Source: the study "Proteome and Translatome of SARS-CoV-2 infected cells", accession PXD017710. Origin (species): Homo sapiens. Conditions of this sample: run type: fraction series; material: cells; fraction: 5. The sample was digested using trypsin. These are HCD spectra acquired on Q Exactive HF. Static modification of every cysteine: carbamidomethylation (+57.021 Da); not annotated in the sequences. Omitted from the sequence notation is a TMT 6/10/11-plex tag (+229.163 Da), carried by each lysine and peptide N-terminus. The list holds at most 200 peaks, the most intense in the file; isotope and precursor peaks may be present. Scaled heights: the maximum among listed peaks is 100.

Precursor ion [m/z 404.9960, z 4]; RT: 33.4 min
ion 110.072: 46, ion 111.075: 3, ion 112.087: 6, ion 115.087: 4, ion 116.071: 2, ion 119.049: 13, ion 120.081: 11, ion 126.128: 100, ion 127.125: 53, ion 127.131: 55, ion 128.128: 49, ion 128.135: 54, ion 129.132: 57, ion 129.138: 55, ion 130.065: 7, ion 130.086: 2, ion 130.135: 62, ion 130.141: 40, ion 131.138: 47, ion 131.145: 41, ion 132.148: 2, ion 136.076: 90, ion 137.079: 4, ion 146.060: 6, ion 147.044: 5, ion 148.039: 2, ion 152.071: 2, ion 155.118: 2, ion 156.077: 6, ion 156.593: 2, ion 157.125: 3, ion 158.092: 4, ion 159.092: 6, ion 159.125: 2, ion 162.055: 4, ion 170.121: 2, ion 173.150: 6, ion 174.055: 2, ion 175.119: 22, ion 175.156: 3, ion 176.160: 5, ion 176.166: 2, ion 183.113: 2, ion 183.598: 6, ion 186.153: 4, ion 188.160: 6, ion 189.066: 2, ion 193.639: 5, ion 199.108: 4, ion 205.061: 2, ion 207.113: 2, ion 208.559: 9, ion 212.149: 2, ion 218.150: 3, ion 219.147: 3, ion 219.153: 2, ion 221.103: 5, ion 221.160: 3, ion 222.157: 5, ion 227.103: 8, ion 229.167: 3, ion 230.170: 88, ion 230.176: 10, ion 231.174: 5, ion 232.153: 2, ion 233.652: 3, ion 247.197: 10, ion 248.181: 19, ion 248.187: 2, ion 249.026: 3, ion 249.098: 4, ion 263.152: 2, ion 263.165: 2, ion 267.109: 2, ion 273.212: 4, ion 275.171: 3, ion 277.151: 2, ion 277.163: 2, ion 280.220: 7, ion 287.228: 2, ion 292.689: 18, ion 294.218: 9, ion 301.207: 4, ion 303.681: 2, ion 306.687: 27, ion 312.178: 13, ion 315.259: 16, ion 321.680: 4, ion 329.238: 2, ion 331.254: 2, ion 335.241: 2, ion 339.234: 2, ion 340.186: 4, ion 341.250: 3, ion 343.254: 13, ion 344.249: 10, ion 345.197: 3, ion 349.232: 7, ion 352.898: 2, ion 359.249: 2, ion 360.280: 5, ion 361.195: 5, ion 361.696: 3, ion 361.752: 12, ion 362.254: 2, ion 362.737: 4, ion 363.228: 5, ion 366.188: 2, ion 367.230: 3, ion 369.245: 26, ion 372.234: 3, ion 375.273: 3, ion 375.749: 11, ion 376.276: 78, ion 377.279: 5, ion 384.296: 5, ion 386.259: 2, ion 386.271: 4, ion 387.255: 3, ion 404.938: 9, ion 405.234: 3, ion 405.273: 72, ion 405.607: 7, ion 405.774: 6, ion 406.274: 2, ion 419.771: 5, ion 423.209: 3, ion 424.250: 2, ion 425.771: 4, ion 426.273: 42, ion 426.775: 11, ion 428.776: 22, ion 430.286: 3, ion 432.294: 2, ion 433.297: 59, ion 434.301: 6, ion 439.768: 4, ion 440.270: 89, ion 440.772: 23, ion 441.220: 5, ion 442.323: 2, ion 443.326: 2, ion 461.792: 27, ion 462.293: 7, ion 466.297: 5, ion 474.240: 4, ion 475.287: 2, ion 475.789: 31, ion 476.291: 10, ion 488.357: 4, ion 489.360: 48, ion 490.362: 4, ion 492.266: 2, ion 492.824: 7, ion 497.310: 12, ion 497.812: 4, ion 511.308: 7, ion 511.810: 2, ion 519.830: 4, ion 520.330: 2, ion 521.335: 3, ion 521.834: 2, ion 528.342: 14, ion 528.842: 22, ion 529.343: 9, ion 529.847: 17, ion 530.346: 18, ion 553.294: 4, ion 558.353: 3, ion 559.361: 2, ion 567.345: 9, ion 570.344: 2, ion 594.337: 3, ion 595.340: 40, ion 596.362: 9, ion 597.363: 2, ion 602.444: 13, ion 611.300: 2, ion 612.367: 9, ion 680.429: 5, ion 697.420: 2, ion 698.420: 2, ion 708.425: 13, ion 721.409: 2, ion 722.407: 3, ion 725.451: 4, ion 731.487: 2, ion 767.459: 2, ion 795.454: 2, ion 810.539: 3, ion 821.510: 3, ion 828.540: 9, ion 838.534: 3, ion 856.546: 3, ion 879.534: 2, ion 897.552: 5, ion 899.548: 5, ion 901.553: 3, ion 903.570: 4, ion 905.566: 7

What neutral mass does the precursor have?
Multiplying (m/z − 1.00728) by 4 gives a neutral mass of 1615.955 Da.

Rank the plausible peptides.
KYEAAYGK
How sure: firm, 99%

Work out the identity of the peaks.
126.13,tag reporter
127.13,tag reporter
127.13,tag reporter
128.13,tag reporter
128.14,tag reporter
129.13,tag reporter
129.14,tag reporter
130.14,tag reporter
130.14,tag reporter
131.14,tag reporter
131.15,tag reporter
132.15,tag reporter isotope
136.08,imm. Y
137.08,imm. Y isotope
230.17,whole tag
231.17,whole tag isotope
294.22,b1++
359.25,y1-NH3
375.75,b2++
376.28,y1
377.28,y1 isotope
433.30,y2
434.30,y2 isotope
440.27,b3++
440.77,b3++ isotope
475.79,b4++
476.29,b4++ isotope
511.31,b5++
511.81,b5++ isotope
596.36,y3
597.36,y3 isotope
721.41,y5-NH3
879.53,b3

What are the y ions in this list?
y1, y2 and y3.

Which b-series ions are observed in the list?
b1, b2, b3, b4 and b5.

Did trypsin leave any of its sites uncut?
1, located after K1.

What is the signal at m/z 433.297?
The ion observed at m/z 433.297 is y2. It represents the last 2 residues (GK), charge 1+.